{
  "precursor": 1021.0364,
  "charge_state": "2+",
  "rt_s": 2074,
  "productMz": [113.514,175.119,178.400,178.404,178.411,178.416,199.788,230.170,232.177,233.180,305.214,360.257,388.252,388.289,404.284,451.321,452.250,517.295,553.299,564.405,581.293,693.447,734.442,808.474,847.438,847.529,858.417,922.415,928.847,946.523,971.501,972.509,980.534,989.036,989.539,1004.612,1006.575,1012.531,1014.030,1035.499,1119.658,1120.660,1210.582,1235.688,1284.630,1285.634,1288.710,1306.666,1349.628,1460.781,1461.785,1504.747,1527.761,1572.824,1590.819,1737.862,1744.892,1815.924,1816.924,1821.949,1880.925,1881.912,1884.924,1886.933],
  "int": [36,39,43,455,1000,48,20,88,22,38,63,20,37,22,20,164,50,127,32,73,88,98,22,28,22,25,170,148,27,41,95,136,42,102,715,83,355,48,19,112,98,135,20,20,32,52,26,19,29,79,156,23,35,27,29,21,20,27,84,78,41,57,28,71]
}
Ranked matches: {"[+304.2071]-M[+15.9949]EPEDIPTDELK[+304.2071]": 0.99}
Modified residues: a TMTpro tag on the N-terminus, oxidation on M1 and a TMTpro tag on K12; Chemical formula: C76[13C]14H147N15[15N]4O31S; Calculated monoisotopic mass: 2040.0582 Da; Backbone bonds with an ion: 8 of 11; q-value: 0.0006; Protein match: Zinc finger and BTB domain-containing protein 1 (ZBTB1, Q9Y2K1); Organism: Homo sapiens; Precursor neutral mass: 2040.058 Da
Matched peaks: 305.214 is tag ion, 451.321 is y1, 452.250 is b1, 517.295 is b2-CH4SO, 553.299 is a2, 564.405 is y2, 581.293 is b2, 693.447 is y3, 808.474 is y4, 858.417 is b5-CH4SO, 922.415 is b5, 971.501 is b6-CH4SO, 989.036 is p-CH4SO 2+, 989.539 is y6-NH3, 1006.575 is y6, 1012.531 is p-NH3 2+, 1035.499 is b6, 1119.658 is y7, 1120.660 is y7 13C, 1284.630 is b9-CH4SO, 1460.781 is y10

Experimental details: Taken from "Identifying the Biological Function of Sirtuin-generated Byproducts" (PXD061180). The sample is from Homo sapiens. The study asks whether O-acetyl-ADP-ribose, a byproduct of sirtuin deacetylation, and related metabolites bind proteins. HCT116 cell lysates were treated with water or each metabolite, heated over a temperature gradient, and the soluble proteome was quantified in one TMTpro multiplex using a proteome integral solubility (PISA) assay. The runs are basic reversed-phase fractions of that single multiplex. Experimental condition: strain: HCT116; material: cell lysate; extract: soluble fraction after 48-58 °C heat gradient; multiplexed treatments: water control, O-acetyl-ADP-ribose, ADP-ribose, nicotinamide, NAD, AMP (1 mM each). Cleavage enzyme: trypsin. The fragmentation method was HCD, and the measurements were made on Orbitrap Fusion Lumos.